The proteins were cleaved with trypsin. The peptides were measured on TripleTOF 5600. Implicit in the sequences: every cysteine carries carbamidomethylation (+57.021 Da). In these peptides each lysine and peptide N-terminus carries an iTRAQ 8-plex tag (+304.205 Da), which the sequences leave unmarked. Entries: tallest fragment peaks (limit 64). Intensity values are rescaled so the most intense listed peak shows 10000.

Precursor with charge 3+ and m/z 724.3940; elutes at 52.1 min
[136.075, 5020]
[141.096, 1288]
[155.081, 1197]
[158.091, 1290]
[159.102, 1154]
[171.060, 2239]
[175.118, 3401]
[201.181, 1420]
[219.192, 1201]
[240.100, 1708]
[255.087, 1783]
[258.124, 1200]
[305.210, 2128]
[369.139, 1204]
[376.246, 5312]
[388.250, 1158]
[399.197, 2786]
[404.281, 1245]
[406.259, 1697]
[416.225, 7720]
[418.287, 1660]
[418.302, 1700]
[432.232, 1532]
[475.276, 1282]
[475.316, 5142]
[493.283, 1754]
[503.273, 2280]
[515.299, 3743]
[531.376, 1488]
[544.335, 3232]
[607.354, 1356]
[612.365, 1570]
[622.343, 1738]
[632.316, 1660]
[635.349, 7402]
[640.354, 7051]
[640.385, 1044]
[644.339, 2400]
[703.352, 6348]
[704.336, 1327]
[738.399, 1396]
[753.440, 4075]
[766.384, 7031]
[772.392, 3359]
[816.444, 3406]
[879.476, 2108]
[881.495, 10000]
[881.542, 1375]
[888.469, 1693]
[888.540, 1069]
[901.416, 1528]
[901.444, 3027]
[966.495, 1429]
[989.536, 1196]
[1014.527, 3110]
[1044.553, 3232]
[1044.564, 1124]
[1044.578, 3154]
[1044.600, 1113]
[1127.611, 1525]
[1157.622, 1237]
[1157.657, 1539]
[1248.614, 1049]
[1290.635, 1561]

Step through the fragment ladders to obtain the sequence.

Neutral mass 2170.160 Da (precursor m/z 724.3940, 3+).

y series, C-terminal end first, starting from the mass of water plus a proton (19.018):
y1 175.118: +156.100 = R
y? 416.225: +241.107 = residues not identified by this step
y? 515.299: +99.074 = V
y? 644.339: +129.040 = E
y? 772.392: +128.053 = Q
y? 901.444: +129.052 = E
y? 1014.527: +113.083 = L/I
y? 1127.611: +113.084 = L/I
Subtract the last y ion from the whole peptide (MH+): 1043.56 = residues not identified by this step

Series: b; read from: N-terminus; start: a proton (1.007):
b1 406.259: +405.252 = T with the terminal +304.21
b2 493.283: +87.024 = S
b3 640.354: +147.071 = F
b4 753.440: +113.086 = L/I
b5 881.495: +128.055 = Q
b6 1044.564: +163.069 = Y
b7 1157.657: +113.093 = L/I

These singly charged ions give only part of the sequence: TSFLQYLLEQEV<gap 241.107>R. L stands for leucine or isoleucine, which have the same mass.

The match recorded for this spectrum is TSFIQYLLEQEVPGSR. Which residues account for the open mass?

PGS weighs 241.106, for the gap of 241.107.
Calculated mass 2170.158 Da; observed 2170.160 Da.

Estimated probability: 99%
Explained peaks: {"y1": 175.118, "y4": 416.225, "y5": 515.299, "y6": 644.339, "y7": 772.392, "y8": 901.444, "y9": 1014.527, "y10": 1127.611, "b1": 406.259, "b2": 493.283, "b3": 640.354, "b4": 753.440, "b5": 881.495, "b6": 1044.564, "b7": 1157.657, "y1-NH3": 158.091, "y4-NH3": 399.197, "b2-H2O": 475.276, "b3-H2O": 622.343, "a3": 612.365, "int PG": 155.081, "Imm-Y": 136.075, "cleaved tag": 305.210}